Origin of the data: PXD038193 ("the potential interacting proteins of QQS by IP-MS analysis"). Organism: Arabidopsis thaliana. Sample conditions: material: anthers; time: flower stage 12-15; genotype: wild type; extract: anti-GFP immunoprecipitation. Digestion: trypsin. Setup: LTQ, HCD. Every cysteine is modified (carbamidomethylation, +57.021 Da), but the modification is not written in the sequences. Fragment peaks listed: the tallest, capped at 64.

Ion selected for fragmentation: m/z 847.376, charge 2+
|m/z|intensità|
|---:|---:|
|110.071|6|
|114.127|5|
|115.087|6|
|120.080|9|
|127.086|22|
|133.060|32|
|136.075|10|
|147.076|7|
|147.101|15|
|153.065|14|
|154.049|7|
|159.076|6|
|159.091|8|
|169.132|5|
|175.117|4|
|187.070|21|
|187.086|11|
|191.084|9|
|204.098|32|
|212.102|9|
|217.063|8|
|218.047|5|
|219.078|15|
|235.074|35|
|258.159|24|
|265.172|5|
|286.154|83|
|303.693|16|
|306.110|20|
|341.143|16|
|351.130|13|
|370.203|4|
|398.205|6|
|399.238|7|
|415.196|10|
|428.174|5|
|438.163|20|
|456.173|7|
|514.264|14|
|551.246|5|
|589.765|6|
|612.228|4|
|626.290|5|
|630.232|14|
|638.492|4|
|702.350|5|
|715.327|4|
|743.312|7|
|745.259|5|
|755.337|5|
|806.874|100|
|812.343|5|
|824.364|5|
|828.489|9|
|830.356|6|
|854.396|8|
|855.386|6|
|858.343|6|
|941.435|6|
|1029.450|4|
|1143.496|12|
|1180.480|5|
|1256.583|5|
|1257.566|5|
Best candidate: VWLDPNESSDISM[Oxidation]AN
Chance of being right: 99%
Modifications: oxidation on M13
Formula: C71H108N18O28S
Monoisotopic mass: 1692.7301 Da
Share of listed intensity explained: 46%
Backbone bonds with an ion: 10 of 14
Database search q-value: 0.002
Measured neutral mass: 1692.737 Da
Ions assigned: 133.060 (y1), 159.091 (imm. W), 187.070 (y2-NH3), 204.098 (y2), 258.159 (a2), 286.154 (b2), 306.110 (int(SM[Oxidation]A)), 341.143 (int(PNE)), 351.130 (y3), 399.238 (b3), 415.196 (int(WLD)), 428.174 (int(PNES)), 438.163 (y4), 456.173 (int(DPNE)), 514.264 (b4), 551.246 (y5), 630.232 (int(PNESSD)), 854.396 (b7), 941.435 (b8), 1143.496 (b10), 1180.480 (y11), 1256.583 (b11)